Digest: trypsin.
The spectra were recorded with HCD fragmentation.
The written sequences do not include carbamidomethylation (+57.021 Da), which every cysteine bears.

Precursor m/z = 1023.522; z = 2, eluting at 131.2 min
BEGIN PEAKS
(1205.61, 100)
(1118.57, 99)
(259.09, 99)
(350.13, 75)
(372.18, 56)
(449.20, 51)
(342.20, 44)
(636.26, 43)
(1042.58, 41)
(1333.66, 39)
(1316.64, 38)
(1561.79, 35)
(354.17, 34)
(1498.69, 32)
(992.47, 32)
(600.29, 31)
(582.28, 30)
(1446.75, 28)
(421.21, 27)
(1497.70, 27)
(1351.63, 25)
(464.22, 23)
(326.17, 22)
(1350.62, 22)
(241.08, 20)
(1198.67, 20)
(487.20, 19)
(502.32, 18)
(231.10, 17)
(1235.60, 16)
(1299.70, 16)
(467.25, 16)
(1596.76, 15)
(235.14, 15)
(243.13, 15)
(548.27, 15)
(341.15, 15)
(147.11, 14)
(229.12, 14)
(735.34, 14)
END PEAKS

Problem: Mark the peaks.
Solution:
147.11 → y1
229.12 → int(LD)
231.10 → a2
241.08 → b2-H2O
243.13 → int(EI)
259.09 → b2
341.15 → int(PEN)
342.20 → int(ILD)
354.17 → b3-H2O
372.18 → b3
467.25 → b4-H2O
502.32 → y4
582.28 → b5-H2O
600.29 → b5
1118.57 → y9
1205.61 → y10
1316.64 → y11-NH3
1333.66 → y11
1446.75 → y12
1561.79 → y13

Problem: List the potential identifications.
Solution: {"EEILDLQSPENFELELK": 0.99}

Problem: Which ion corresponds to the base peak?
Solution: m/z 1205.61 is y10: the last 10 residues (SPENFELELK), charge 1+.

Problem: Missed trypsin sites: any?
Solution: Count: 0.